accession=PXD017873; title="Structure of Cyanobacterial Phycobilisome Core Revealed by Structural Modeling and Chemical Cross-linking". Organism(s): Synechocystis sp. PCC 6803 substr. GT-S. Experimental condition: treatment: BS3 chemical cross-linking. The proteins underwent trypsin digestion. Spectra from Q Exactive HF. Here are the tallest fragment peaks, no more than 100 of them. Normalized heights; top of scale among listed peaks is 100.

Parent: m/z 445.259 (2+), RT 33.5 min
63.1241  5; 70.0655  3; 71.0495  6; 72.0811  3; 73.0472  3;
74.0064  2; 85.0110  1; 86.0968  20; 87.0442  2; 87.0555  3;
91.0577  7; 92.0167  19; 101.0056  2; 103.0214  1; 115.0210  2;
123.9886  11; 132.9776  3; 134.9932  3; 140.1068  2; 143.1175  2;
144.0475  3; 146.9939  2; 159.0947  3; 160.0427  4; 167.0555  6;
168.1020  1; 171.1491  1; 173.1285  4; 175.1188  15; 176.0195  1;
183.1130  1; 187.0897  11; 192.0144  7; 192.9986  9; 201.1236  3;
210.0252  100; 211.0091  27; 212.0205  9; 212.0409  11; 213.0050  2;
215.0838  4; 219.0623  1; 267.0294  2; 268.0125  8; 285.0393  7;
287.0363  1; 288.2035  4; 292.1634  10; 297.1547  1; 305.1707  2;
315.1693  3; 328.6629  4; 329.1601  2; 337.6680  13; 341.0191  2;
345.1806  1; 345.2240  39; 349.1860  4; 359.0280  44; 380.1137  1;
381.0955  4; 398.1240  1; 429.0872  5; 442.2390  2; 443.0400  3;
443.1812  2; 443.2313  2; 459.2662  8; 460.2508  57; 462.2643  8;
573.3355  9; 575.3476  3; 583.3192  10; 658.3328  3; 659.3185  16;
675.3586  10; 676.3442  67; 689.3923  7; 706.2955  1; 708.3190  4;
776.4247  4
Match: LSNLISSR
Probability correct: 90%
Chemical formula: C37H68N12O13
Monoisotopic mass: 888.5029 Da
Share of listed intensity explained: 11%
Protein match: Glycogen phosphorylase (glgP, P73511)
Residues: 498-505
Measured neutral mass: 888.503 Da
Order not fixed by the main ion series: none
Peak identities:
mz,ion
175.1188,y1
349.1860,y3
462.2643,y4
575.3476,y5
689.3923,y6
776.4247,y7
201.1236,b2
315.1693,b3
183.1130,b2-H2O
297.1547,b3-H2O
173.1285,a2
86.0968,immonium L/I
87.0555,immonium N